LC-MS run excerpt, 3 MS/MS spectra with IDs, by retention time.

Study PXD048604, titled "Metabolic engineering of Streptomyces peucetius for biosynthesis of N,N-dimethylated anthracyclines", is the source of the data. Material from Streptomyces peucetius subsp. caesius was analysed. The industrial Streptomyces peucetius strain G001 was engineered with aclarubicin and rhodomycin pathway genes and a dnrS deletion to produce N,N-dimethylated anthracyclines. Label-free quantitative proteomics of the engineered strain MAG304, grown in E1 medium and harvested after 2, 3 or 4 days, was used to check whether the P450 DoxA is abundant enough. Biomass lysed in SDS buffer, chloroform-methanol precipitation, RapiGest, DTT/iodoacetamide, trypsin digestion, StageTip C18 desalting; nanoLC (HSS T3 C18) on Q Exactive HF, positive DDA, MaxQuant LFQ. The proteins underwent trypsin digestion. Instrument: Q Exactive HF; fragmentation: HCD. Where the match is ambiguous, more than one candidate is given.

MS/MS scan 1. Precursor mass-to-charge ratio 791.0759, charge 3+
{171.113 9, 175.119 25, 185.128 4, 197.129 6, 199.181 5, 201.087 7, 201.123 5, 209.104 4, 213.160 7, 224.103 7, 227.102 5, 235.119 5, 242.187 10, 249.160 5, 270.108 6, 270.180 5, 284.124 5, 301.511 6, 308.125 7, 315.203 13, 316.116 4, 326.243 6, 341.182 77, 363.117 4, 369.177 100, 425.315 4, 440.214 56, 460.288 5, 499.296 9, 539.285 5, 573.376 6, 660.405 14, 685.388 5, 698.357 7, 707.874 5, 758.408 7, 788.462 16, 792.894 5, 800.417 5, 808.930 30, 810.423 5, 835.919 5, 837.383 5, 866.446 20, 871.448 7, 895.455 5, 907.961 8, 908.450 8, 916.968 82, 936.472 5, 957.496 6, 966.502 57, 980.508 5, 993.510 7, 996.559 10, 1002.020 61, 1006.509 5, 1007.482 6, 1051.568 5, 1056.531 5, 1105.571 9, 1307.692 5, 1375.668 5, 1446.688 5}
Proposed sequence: [-17.0265]-QSAVAVTDTTFRDAHQSLLATR, secure, 99%
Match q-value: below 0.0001
Fragment assignments: y_1+ 175.12, y_4+ 460.29, y_5+ 573.38, y_6+ 660.41, y_7+ 788.46, y_9+ 996.56, y_13++ 758.41, y_14++ 808.93, y_15++ 866.45, y_16++ 916.97, y_17++ 966.50, y_18++ 1002.02, b_3+ 270.11, b_4+ 369.18, b_5+ 440.21, b_6+ 539.29, b_14+ 1446.69, y_14-NH3++ 800.42, y_16-H2O++ 907.96, y_16-NH3++ 908.45, y_17-H2O++ 957.50, y_18-NH3++ 993.51, a_4+ 341.18, internal AV 171.11, internal LA 185.13, internal VT 201.12, internal AH 209.10, internal VAV 270.18

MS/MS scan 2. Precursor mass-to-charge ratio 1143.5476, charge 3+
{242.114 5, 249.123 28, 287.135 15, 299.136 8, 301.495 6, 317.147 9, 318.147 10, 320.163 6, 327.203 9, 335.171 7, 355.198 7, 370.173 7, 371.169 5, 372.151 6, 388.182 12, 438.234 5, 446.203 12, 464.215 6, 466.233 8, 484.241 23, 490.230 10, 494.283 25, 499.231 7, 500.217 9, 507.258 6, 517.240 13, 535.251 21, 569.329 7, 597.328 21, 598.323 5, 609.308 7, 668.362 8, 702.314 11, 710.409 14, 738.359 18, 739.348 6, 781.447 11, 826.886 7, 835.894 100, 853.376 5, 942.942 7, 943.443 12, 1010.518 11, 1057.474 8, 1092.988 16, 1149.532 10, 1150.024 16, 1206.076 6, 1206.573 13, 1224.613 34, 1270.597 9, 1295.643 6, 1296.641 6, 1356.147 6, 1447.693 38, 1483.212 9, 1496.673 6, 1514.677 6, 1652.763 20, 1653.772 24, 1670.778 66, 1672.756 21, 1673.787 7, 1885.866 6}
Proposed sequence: FTSQAPSGLEIIANDVDPAVSTTFNDEDYRR, secure, 99%
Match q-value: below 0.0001
Fragment assignments: y_3+ 494.28, y_4+ 609.31, y_5+ 738.36, y_6+ 853.38, y_11++ 702.31, y_14+ 1670.78, y_14++ 835.89, y_16++ 942.94, y_18++ 1057.47, y_19++ 1092.99, y_20++ 1149.53, y_21++ 1206.08, y_22++ 1270.60, y_26++ 1447.69, y_27++ 1483.21, b_2+ 249.12, b_4+ 464.22, b_5+ 535.25, y_14-H2O+ 1652.76, y_14-H2O++ 826.89, b_3-H2O+ 318.15, b_4-H2O+ 446.20, b_5-H2O+ 517.24, a_5+ 507.26, internal PSG 242.11, internal SQA 287.14, internal TSQ-H2O 299.14, internal TSQ 317.15, internal PSGL 355.20, internal TSQA 388.18, internal PSGLE 484.24, internal PSGLEI 597.33, y_16++ 13C 943.44, y_20++ 13C 1150.02, y_21++ 13C 1206.57, y_14-H2O+ 13C 1653.77

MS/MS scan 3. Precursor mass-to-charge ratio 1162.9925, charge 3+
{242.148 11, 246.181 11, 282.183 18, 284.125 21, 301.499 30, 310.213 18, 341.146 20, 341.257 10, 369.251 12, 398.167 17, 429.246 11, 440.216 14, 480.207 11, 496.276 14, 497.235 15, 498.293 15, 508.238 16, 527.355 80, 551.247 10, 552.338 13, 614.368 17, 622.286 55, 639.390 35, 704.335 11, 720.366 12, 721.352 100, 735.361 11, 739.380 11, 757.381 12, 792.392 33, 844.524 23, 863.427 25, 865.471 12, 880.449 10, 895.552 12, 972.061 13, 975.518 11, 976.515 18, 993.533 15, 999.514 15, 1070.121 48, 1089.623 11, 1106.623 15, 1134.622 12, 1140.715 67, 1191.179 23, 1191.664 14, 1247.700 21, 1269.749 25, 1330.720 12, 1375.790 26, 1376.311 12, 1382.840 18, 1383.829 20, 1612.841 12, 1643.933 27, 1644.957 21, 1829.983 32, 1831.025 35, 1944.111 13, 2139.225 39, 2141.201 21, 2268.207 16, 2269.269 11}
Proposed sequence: QIGPENVAAIIIEPVLGEGGFIEPAKGFLPAIVK, probable, 90%
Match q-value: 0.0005
Fragment assignments: y_2+ 246.18, y_5+ 527.36, y_8+ 844.52, y_11+ 1140.72, y_12+ 1269.75, y_13+ 1382.84, y_16+ 1643.93, y_18+ 1829.98, y_19++ 972.06, y_21+ 2139.23, y_21++ 1070.12, y_22++ 1134.62, y_23++ 1191.18, y_24++ 1247.70, b_2+ 242.15, b_9+ 880.45, b_10+ 993.53, b_11+ 1106.62, b_5-NH3+ 508.24, b_6-NH3+ 622.29, b_7-H2O+ 720.37, b_7-NH3+ 721.35, b_8-NH3+ 792.39, b_9-NH3+ 863.43, b_10-H2O+ 975.52, b_10-NH3+ 976.52, b_13-H2O+ 1330.72, internal LPA 282.18, internal GPE 284.13, internal PVL 310.21, internal PEN 341.15, internal AAII 369.25, internal GPEN 398.17, internal FLPA 429.25, internal PENV 440.22, internal PVLGE 496.28, internal PAKGFL 614.37